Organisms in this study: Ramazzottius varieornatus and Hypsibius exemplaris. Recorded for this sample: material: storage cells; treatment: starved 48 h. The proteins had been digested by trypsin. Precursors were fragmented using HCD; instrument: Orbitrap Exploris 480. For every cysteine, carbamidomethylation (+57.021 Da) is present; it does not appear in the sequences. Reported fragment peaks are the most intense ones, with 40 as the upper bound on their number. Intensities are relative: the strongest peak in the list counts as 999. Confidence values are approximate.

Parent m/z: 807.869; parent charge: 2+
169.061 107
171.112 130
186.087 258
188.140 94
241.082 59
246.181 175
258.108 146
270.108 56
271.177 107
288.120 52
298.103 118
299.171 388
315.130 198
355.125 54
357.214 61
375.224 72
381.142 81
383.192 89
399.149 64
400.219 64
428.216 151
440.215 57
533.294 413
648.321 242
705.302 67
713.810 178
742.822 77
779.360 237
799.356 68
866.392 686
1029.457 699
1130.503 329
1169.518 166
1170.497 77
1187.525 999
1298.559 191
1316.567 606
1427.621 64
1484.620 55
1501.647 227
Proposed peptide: IGQEGTYSMDGTEVK
Conf.: secure
Lower-ranked matches: none found
Modifications: none
Formula: C67H107N17O27S
Intensity explained: 88%
Neutral mass: 1613.723 Da
Annotated peaks: y_11 = 1187.525 | y_9 = 1029.457 | y_8 = 866.392 | y_12 = 1316.567 | y_5 = 533.294 | b_3 = 299.171 | y_10 = 1130.503 | internal-GQ = 186.087 | y_6 = 648.321 | y_7 = 779.360 | y_14 = 1501.647 | internal-GQE = 315.130 | y_12-H2O = 1298.559 | y_13-H2O(2+) = 713.810 | y_2 = 246.181 | y_11-H2O = 1169.518 | b_4 = 428.216 | internal-QE = 258.108 | b_2 = 171.112 | a_3 = 271.177 | y_11-NH3 = 1170.497 | y_3 = 375.224 | p-NH3(2+) = 799.356 | a_4 = 400.219 | y_3-H2O = 357.214 | internal-EGT-H2O = 270.108 | y_14-NH3 = 1484.620 | internal-EGT = 288.120